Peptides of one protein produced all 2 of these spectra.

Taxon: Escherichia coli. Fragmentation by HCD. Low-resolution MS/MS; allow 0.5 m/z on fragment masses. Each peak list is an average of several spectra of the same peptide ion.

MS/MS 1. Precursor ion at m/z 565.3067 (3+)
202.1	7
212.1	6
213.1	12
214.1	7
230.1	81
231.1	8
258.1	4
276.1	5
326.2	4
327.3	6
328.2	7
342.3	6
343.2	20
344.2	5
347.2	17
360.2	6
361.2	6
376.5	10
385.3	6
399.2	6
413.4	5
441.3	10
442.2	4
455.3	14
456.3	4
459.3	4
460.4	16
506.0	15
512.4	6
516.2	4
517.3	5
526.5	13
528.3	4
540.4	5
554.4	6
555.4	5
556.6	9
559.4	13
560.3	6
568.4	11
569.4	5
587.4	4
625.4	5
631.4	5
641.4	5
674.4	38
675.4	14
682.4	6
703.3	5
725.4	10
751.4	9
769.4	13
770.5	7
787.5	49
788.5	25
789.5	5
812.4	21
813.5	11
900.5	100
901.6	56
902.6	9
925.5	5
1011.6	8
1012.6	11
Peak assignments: 361.2 (y(3)), 725.4 (y(6)), 812.4 (y(7)), 925.5 (y(8)), 1012.6 (y(9)), 327.3 (b(3)), 455.3 (b(4)), 568.4 (b(5)), 682.4 (b(6)), 385.3 (b(7)++), 587.4 (b(11)++), 343.2 (y(3)-H2O), 751.4 (b(7)-H2O), 540.4 (a(5)), 769.4 (b(7) or y(14)++), 559.4 (precursor-H2O+++), 456.3 (b(4) 13C), 569.4 (b(5) 13C), 813.5 (y(7) 13C)
Best hit: RAVQLNSLSGFC(cam)LTK (99%)

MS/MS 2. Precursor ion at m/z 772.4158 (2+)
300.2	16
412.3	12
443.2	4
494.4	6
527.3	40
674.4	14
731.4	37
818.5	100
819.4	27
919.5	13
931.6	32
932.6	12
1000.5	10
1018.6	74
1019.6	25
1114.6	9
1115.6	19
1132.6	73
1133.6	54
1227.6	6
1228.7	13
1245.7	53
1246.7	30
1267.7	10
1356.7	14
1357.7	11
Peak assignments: 527.3 (y(4)), 674.4 (y(5)), 731.4 (y(6)), 818.5 (y(7)), 931.6 (y(8)), 1018.6 (y(9)), 1132.6 (y(10)), 1245.7 (y(11)), 412.3 (b(4)), 1114.6 (y(10)-H2O), 1115.6 (y(10)-NH3), 1227.6 (y(11)-H2O), 1228.7 (y(11)-NH3), 1356.7 (y(12)-NH3), 1000.5 (b(10)-NH3 or y(9)-H2O), 819.4 (y(7) 13C), 932.6 (y(8) 13C), 1019.6 (y(9) 13C), 1133.6 (y(10) 13C), 1246.7 (y(11) 13C), 1357.7 (y(12)-NH3 13C)
Best hit: AVQLNSLSGFC(cam)L(+6)TK (99%)

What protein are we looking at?
Adenylosuccinate synthetase (purA, P0A7D4).

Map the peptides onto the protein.
RAVQLNSLSGFCLTK (318-332), AVQLNSLSGFCLTK (319-332).

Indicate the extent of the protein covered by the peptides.
15 of the 432 residues, or 3%.